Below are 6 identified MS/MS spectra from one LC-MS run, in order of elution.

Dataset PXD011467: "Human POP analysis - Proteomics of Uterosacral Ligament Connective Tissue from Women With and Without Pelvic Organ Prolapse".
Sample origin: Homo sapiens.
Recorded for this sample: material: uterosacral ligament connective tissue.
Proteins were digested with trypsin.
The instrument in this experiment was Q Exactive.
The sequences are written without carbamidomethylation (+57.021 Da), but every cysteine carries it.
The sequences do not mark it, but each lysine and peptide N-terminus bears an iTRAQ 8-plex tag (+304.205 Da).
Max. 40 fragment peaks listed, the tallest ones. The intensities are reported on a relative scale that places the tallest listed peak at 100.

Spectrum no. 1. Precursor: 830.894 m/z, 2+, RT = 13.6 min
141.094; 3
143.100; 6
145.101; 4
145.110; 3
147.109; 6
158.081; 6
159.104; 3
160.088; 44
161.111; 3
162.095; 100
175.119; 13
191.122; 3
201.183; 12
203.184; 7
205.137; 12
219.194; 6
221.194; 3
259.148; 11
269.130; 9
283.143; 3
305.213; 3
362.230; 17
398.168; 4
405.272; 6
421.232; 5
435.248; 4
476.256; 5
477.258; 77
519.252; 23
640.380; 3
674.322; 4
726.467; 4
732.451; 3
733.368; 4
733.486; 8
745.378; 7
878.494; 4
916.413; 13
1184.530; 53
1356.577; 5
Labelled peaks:
m/z 175.119: y1+
m/z 305.213: whole tag
m/z 362.230: b1+
m/z 398.168: int. PGQD
m/z 477.258: b2+
m/z 519.252: y4+
m/z 745.378: b5+
m/z 916.413: y8+
m/z 1184.530: y11+
Suggested sequence: GDPGNPGQDSQER
Estimated confidence: highly likely, 90%
Other contenders: n/a

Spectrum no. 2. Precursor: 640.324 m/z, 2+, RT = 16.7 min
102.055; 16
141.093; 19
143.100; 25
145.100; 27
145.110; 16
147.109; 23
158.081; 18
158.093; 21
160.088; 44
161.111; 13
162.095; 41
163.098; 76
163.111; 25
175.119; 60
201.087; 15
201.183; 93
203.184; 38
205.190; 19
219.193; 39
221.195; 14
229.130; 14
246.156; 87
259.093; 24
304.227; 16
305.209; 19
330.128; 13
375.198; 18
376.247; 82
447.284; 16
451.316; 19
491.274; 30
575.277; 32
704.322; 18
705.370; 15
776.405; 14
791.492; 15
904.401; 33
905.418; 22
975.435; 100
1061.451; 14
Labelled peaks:
m/z 102.055: immonium E
m/z 158.093: y1-NH3+
m/z 175.119: y1+
m/z 229.130: y2-NH3+
m/z 246.156: y2+
m/z 330.128: int. AEE
m/z 375.198: y3+
m/z 376.247: b1+
m/z 447.284: b2+
m/z 575.277: y5+
m/z 704.322: y6+
m/z 705.370: b4+
m/z 776.405: b5+
m/z 904.401: y8+
Suggested sequence: AAEEAEEAR
Estimated confidence: almost certain, 99%
Other contenders: n/a

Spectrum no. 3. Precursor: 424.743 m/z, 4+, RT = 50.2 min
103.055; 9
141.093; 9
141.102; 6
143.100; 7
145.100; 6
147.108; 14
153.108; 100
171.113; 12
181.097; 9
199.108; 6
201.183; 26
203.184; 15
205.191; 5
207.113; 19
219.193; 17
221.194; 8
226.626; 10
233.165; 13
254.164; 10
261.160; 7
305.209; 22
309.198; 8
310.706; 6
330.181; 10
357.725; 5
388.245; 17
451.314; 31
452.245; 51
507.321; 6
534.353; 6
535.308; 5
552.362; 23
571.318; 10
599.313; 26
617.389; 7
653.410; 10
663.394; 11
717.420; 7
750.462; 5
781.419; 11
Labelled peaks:
m/z 305.209: whole tag
m/z 451.314: y1+
m/z 452.245: b1+
m/z 534.353: y2-H2O+
m/z 552.362: y2+
m/z 571.318: a2+
m/z 599.313: b2+
m/z 653.410: y3+
m/z 750.462: y4+
m/z 781.419: b4-H2O+
Suggested sequence: M[Oxidation]FLSFPTTK
Estimated confidence: almost certain, 99%
Other contenders: n/a

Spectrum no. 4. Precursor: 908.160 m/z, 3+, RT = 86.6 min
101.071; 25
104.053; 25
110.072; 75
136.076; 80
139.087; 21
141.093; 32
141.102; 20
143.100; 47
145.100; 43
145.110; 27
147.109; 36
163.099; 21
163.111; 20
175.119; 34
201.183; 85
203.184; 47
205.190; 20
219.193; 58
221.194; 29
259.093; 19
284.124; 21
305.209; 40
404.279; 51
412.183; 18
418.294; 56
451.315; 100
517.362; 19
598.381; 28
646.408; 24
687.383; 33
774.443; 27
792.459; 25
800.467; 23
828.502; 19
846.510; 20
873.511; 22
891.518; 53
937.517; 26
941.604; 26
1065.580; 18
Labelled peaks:
m/z 101.071: immonium Q
m/z 284.124: int. PEG
m/z 305.209: whole tag
m/z 412.183: int. PEGQ
m/z 418.294: b1+
m/z 451.315: y1+
m/z 598.381: y2+
m/z 774.443: b4-H2O+
m/z 792.459: b4+
m/z 873.511: b5-H2O+
m/z 891.518: b5+
Suggested sequence: LSWTVPEGQFDSFVVQFK
Estimated confidence: highly likely, 90%
Other contenders: n/a

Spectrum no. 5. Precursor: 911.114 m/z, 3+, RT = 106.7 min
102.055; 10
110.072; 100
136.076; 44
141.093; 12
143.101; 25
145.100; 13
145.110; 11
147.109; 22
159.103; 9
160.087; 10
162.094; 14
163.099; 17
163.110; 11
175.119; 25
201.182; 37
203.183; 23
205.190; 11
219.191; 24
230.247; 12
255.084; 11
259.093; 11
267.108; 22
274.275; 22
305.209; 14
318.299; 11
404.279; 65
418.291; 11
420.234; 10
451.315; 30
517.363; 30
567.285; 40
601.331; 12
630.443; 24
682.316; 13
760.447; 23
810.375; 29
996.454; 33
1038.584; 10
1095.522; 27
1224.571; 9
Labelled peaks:
m/z 102.055: immonium E
m/z 110.072: immonium H
m/z 175.119: y1+
m/z 267.108: int. EH
m/z 404.279: b1+
m/z 517.363: b2+
m/z 567.285: y5+
m/z 630.443: b3+
m/z 682.316: y6+
m/z 810.375: y7+
m/z 996.454: y8+
m/z 1095.522: y9+
m/z 1224.571: y10+
Suggested sequence: VLIFDDSFEHEVWQDASSFR
Estimated confidence: almost certain, 99%
Other contenders: n/a

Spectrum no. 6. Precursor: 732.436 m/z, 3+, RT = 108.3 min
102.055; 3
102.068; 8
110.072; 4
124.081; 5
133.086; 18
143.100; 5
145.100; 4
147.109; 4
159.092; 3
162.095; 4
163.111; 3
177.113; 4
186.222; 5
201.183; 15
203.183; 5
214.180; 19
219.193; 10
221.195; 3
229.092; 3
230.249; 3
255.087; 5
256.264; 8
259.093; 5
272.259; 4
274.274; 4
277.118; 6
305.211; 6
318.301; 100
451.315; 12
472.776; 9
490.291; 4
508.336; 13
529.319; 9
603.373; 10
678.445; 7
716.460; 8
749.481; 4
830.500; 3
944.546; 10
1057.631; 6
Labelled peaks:
m/z 102.055: immonium E
m/z 305.211: whole tag
m/z 451.315: y1+
m/z 490.291: b2+
m/z 508.336: y2+
m/z 603.373: b3+
m/z 678.445: y4+
m/z 716.460: b4+
m/z 749.481: y5+
m/z 830.500: b5+
m/z 944.546: b6+
m/z 1057.631: b7+
Suggested sequence: ANLINNIFELAGLGK
Estimated confidence: almost certain, 99%
Other contenders: n/a